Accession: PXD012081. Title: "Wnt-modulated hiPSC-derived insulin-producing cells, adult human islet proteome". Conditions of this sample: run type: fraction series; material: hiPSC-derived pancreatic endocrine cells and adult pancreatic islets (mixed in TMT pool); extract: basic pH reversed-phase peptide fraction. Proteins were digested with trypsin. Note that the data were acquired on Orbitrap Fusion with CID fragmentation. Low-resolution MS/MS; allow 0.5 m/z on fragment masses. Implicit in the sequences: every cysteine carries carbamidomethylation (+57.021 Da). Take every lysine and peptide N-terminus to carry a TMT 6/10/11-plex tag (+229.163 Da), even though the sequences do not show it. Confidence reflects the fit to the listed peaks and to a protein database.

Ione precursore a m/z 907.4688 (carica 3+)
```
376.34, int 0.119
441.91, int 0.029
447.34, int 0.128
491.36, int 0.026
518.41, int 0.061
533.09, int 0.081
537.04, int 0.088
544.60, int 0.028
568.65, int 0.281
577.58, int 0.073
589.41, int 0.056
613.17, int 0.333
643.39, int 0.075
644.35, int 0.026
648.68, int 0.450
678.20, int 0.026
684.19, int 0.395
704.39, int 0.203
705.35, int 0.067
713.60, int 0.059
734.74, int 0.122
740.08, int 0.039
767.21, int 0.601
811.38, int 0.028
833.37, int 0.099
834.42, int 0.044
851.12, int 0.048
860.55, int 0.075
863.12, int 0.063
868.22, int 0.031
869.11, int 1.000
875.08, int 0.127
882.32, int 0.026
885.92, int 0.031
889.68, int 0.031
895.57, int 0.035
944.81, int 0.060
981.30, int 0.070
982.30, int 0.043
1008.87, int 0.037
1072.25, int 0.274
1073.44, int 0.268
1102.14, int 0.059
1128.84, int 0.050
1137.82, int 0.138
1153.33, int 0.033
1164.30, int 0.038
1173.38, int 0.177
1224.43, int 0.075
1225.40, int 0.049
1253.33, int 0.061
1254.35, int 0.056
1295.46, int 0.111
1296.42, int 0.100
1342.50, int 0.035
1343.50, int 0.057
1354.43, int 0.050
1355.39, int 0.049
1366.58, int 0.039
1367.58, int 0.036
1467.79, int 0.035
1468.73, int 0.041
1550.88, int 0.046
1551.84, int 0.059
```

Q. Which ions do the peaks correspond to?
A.
mz,ion
648.68,b12²⁺
684.19,b13²⁺
613.17,b11²⁺
1072.25,y9
704.39,y5
1173.38,b23²⁺ or y23-H2O²⁺
1137.82,b22²⁺ or y22-H2O²⁺
447.34,y2
875.08,parent-H3PO4³⁺
734.74,b14²⁺
376.34,y1
1295.46,b12
1296.42,b12 13C
833.37,y6
537.04,y9²⁺
643.39,b4
1224.43,b11
705.35,y5 13C
518.41,y3
1102.14,b21²⁺
589.41,y4
1354.43,y11
1225.40,b11 13C
1355.39,y11 13C
1550.88,b15-H3PO4
834.42,y6 13C
1366.58,b13
1367.58,b13 13C
1467.79,b14
895.57,b18-H3PO4²⁺
811.38,b6
644.35,b4 13C
882.32,b7

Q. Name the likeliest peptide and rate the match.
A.
1. QADVPAAVTAAAATT(ph)PAAEDAAAK (high, 95%)